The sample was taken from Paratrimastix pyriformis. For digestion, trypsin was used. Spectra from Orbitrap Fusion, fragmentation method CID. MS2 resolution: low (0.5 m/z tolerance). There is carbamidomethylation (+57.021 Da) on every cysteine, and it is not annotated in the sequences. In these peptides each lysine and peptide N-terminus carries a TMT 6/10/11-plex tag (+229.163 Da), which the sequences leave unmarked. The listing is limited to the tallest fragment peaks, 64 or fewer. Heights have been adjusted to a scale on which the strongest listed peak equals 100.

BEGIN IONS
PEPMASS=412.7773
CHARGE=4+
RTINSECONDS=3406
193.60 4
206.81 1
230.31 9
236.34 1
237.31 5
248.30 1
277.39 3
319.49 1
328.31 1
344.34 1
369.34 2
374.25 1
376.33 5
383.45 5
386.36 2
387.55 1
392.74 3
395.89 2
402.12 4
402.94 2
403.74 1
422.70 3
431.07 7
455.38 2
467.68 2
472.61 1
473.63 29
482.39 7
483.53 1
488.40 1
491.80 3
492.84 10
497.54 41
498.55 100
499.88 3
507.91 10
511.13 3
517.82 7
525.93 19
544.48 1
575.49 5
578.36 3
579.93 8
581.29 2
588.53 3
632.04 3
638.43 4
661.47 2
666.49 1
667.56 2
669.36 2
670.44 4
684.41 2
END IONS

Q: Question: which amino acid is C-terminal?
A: Lysine (K)

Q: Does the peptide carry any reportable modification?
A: No.

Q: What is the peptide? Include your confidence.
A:
  RLVGYKPK 0.99

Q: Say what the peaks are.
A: y1+ at 376.33, y2+ at 473.63, b2-NH3+ at 482.39, b2-NH3+ M+1 at 483.53, y4++ at 497.54, y5++ at 525.93, y6++ at 575.49, b6++ at 588.53, y7++ at 632.04

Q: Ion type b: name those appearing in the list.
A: b6.